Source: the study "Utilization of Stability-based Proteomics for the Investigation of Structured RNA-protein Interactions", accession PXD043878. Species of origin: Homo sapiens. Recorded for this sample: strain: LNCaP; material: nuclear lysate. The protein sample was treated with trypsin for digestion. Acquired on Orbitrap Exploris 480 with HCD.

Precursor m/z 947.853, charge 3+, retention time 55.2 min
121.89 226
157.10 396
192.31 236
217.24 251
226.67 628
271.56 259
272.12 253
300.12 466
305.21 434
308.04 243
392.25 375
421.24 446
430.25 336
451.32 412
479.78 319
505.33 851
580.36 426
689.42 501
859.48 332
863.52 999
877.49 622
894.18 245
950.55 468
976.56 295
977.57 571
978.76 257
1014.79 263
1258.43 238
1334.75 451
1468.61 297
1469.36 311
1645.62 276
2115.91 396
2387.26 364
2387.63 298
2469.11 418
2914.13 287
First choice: (+304.21)-SLPSSTVTSETLPSSLSPSVEK(+304.21) [high]
Modified residues: a TMTpro tag on the N-terminus and a TMTpro tag on K22
Molecular formula: C111[13C]14H211N25[15N]4O44
Theoretical neutral mass: 2840.5516 Da
Protein match: Disks large homolog 1 (DLG1, Q12959)
Species: Homo sapiens
Precursor neutral mass: 2840.537 Da
Peptide ends: one end was not made by the enzyme
Order taken from the database: P3-S4, S5-T6, T8-L12, P13-L16, P18-V20
Assignments:
272.12 → int(PSS)
305.21 → cleaved tag
392.25 → b1
451.32 → y1
505.33 → b2
580.36 → y2
689.42 → b4
859.48 → b6-H2O
863.52 → y5
877.49 → b6
950.55 → y6
976.56 → b7
1334.75 → y10